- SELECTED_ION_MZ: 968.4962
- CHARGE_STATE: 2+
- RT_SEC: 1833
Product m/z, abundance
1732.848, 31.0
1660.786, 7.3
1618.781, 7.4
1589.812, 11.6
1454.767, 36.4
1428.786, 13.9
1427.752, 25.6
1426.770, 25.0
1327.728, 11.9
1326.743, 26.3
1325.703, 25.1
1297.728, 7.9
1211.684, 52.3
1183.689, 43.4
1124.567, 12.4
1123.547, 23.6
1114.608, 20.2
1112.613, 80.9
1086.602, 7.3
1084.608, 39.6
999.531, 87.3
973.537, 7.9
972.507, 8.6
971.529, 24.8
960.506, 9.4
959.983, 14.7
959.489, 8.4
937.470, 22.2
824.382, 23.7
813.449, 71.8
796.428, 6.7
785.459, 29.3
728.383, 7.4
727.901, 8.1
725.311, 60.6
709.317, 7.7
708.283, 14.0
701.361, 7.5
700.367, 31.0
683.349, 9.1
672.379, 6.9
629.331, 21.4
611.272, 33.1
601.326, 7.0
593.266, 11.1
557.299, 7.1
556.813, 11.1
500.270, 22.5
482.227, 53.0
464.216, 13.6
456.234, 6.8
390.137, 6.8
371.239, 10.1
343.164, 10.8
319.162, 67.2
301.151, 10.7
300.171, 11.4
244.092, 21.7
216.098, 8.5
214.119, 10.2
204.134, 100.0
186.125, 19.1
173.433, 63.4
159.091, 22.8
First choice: LTREEAIWLVNEYDGK (0.99)
Modifications: none
Calculated monoisotopic mass: 1934.9738 Da
Precursor error: +2.1 ppm
Share of listed intensity explained: 76%
Bonds covered: 11 of 15
Taxon: Fusobacterium nucleatum
Precursor neutral mass: 1934.978 Da
Interpreted peaks: immonium W (159.091), y2-H2O (186.125), y2 (204.134), int VN (214.119), int NE-CO (216.098), int NE (244.092), int IW (300.171), y3-H2O (301.151), y3 (319.162), int VNE (343.164), b3 (371.239), y4-H2O (464.216), y4 (482.227), b8²⁺ (500.270), b9²⁺ (556.813), y5-H2O (593.266), y5 (611.272), b5 (629.331), b6-NH3 (683.349), b6 (700.367), y6-NH3 (708.283), y6 (725.311), a7 (785.459), b7-NH3 (796.428), b7 (813.449), y7 (824.382), y8 (937.470), parent-H2O²⁺ (959.489), parent-NH3²⁺ (959.983), a8 (971.529), b8 (999.531), b9 (1112.613), y9 (1123.547), a10 (1183.689), b10 (1211.684), a12 (1426.770), b12 (1454.767), b14 (1732.848)

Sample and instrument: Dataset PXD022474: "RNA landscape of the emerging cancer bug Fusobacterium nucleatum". The analysed material came from Fusobacterium nucleatum subsp. nucleatum ATCC 23726. Sample conditions: strain: ATCC 23726. The sample was digested using trypsin. Spectra were recorded on Orbitrap Fusion using HCD fragmentation.